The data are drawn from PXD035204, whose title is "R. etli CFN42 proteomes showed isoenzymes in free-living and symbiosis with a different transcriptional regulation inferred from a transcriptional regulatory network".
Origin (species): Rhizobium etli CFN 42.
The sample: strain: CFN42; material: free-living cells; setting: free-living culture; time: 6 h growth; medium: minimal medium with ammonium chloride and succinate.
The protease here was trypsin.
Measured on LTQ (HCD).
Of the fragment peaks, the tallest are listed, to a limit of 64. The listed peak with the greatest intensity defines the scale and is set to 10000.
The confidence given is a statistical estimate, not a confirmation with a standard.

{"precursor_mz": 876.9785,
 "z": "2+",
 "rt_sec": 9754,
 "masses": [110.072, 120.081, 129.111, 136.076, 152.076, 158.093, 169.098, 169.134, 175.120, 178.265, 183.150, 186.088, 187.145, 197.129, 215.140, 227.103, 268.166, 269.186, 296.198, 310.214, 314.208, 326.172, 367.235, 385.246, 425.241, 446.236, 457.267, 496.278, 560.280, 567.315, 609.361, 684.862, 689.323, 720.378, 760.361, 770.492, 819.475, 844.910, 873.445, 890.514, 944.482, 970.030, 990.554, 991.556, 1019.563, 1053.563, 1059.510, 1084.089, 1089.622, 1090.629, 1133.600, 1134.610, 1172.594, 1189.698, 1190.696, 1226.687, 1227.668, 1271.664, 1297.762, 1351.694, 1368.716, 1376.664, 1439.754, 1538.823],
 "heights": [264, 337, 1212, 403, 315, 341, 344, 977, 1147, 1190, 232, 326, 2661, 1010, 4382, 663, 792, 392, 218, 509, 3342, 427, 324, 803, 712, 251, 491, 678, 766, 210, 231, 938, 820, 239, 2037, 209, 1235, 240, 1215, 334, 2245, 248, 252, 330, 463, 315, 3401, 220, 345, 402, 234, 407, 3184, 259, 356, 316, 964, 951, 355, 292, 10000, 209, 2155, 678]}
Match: TLVAPVIDALAENGVDR
Confidence: near certain, 99%
Alternative assignments: nothing close
Chemical formula: C76H129N21O26; Calculated monoisotopic mass: 1751.9418 Da; Error: +0.4 ppm; Matched intensity: 76%; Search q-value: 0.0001; Protein match: Coproporphyrinogen-III oxidase (RHE_PD00300, Q8KLH9); Protein positions: 146-162; Protein's organism: Rhizobium etli; Neutral mass: 1751.942 Da; Order not shown by the fragments: T1-L2, G14-D16
Matched peaks: y1-NH3 158.093, internal AP 169.098, y1 175.120, a2 187.145, b2-H2O 197.129, b2 215.140, internal VAP 268.166, b3-H2O 296.198, internal PVI 310.214, b3 314.208, b4-H2O 367.235, b4 385.246, internal PVID 425.241, y4 446.236, internal PVIDA 496.278, y5 560.280, internal PVIDAL 609.361, y13²⁺ 684.862, y6 689.323, y14²⁺ 720.378, y7 760.361, y8 873.445, y9 944.482, y10 1059.510, y11 1172.594, y12 1271.664, y13-NH3 1351.694, y13 1368.716, y14 1439.754, y15 1538.823